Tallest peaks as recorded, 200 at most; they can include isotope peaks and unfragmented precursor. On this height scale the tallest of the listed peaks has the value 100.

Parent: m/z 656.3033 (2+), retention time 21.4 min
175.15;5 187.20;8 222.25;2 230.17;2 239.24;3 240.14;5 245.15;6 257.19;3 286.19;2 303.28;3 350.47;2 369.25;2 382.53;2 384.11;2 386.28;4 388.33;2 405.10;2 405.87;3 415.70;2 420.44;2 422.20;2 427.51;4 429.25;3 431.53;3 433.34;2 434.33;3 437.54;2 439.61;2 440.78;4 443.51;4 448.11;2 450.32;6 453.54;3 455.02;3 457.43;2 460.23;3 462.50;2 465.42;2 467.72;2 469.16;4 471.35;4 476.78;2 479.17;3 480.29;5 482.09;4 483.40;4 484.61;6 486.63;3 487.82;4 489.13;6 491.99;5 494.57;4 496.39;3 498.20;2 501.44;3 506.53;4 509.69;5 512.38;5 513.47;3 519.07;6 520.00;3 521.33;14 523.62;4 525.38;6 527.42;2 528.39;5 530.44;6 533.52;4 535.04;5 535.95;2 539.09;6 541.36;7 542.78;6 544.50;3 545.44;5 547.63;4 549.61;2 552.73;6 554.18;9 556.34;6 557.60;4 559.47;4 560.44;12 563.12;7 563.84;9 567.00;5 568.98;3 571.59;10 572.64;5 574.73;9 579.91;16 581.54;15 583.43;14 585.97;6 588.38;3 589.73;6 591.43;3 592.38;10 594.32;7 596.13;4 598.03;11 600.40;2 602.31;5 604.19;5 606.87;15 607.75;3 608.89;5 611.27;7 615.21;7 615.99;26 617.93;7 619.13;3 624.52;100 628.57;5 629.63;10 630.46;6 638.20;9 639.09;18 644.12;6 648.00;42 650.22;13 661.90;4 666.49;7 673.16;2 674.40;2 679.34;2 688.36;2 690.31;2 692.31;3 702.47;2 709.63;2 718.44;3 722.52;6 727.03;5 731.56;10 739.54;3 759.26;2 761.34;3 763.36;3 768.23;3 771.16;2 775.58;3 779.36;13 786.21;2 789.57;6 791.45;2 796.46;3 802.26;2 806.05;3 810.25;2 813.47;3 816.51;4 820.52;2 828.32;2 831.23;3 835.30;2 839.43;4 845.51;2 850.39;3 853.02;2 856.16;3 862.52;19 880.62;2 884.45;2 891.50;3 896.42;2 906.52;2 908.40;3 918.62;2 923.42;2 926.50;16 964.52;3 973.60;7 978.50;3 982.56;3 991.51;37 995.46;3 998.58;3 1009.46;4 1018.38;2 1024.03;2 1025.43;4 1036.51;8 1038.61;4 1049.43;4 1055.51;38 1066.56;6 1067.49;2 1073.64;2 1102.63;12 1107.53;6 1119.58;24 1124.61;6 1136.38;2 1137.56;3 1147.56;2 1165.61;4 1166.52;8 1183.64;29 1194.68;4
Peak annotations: 175.15 [y1 +R] | 303.28 [y2 +Q] | 450.32 [y3 +F] | 521.33 [y4 +A] | 650.22 [y5 +E] | 779.36 [y6 +E] | 926.50 [y7 +M(ox)] | 1055.51 [y8 +E] | 1183.64 [y9 +Q] | 592.38 [y9^2] | 257.19 [b2 +KQ] | 386.28 [b3 +E] | 791.45 [b6 +M(ox)EE] | 862.52 [b7 +A] | 1009.46 [b8 +F] | 1137.56 [b9 +Q] | 1166.52 [y9-NH3] | 583.43 [y9-H2O^2] | 239.24 [b2-H2O] | 240.14 [b2-NH3] | 369.25 [b3-NH3] | 991.51 [b8-H2O] | 1119.58 [b9-H2O]
Call: KQEM(ox)EEAFQR
Probability: 99%
Calculated monoisotopic mass: 1310.5925 Da
Error: -0.3 ppm
Share of listed intensity explained: 23%
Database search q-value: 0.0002
Observed mass: 1310.592 Da
Residues the ladder does not order: none

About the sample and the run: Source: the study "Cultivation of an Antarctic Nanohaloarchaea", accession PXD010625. Conditions of this sample: run type: fraction series; organism: Candidatus Nanohaloarchaeum antarcticus with Halorubrum lacusprofundi (enrichment co-culture); material: cells (whole cell protein extract); extract: SDS-PAGE gel slice, in-gel trypsin digest; fraction: gel slice 95-175 kDa. Peptides were produced with trypsin as the protease. Which instrument? Orbitrap Fusion Lumos. Fragments were measured at unit resolution, so match them within 0.5 m/z.